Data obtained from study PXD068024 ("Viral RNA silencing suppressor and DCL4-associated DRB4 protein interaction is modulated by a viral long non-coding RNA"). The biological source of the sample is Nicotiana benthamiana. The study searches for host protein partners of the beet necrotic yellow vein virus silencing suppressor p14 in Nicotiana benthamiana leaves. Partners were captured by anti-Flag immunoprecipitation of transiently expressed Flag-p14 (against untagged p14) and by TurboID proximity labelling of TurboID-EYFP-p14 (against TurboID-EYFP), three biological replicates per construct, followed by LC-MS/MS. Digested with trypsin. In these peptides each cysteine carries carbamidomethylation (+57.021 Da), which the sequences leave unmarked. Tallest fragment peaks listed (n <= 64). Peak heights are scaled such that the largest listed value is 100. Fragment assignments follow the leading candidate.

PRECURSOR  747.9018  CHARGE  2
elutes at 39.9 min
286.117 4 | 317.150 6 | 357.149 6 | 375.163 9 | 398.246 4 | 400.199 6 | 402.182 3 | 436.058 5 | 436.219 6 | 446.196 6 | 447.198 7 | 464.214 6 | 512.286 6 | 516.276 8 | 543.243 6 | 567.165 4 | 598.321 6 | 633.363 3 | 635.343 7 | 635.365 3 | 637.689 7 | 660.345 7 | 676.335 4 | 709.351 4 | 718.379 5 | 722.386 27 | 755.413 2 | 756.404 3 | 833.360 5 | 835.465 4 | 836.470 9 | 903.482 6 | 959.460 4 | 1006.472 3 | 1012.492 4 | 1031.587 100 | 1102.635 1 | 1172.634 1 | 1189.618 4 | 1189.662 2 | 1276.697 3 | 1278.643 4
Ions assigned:
- 635.343: y5
- 722.386: y6
- 835.465: y7
- 1031.587: y9
- 1102.635: y10
- 1189.662: y11
- 1276.697: y12
- 464.214: b5
- 660.345: b7
- 1172.634: y11-NH3
- 375.163: b4-H2O
- 446.196: b5-H2O
- 755.413: b8-H2O
- 436.219: a5
Candidate: AFSSAPVISFAIER - 99%
Mods: none; Formula: C69H107N17O20; Precursor error: +0.8 ppm; Observed mass: 1493.789 Da